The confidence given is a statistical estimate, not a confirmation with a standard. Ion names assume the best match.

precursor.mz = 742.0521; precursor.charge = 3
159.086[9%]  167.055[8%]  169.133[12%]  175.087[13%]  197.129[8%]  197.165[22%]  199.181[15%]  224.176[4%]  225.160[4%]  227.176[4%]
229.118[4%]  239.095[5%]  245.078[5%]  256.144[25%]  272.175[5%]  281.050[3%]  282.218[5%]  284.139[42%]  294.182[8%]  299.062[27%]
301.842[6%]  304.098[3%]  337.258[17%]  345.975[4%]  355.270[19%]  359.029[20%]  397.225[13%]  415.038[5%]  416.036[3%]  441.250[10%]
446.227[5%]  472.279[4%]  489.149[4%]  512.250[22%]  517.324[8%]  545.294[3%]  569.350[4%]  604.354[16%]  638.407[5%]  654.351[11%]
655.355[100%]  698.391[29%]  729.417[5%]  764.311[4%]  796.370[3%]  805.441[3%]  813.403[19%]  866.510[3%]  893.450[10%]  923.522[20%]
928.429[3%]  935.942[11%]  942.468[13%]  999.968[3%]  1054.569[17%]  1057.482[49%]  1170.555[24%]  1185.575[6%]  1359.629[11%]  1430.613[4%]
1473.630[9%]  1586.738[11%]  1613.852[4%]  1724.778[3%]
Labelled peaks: y2 (294.18), y3 (441.25), y4 (569.35), y5 (698.39), y6 (813.40), y7 (942.47), y8 (1057.48), y9 (1170.56), y12 (1473.63), y13 (1586.74), b3 (355.27), b5 (638.41), b7 (866.51), b8 (923.52), b9 (1054.57), b2-H2O (224.18), b2-NH3 (225.16), b3-H2O (337.26), b3-H2O²⁺ (169.13), int(LPW) (397.23), int(PWLD) (512.25)
Possible sequences: {"KLLPWLDGMLDEDEKFFK": "near certain"}
Modified residues: none; Molecular formula: C105H158N22O29S; Calculated mass: 2223.1286 Da; Mass error: +2.6 ppm; Explained intensity: 40%; Backbone bonds with an ion: 13 of 17; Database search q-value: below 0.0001; Organism: Sordaria macrospora; Stretches of unproven order: K1-L3, P4-W5, F17-K18

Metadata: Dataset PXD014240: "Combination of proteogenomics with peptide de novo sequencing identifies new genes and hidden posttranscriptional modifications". The specimen is from Sordaria macrospora. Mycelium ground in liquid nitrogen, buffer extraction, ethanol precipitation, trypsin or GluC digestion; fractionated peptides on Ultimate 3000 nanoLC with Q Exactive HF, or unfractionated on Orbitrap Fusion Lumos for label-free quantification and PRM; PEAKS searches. Sample details: strain: R19027 (wild type); genotype: wild type; genome: PRJNA391581; material: mycelium; time: 7 days; medium: BMM liquid medium; method: trypsin digestion, pH 8. The digest was prepared with trypsin.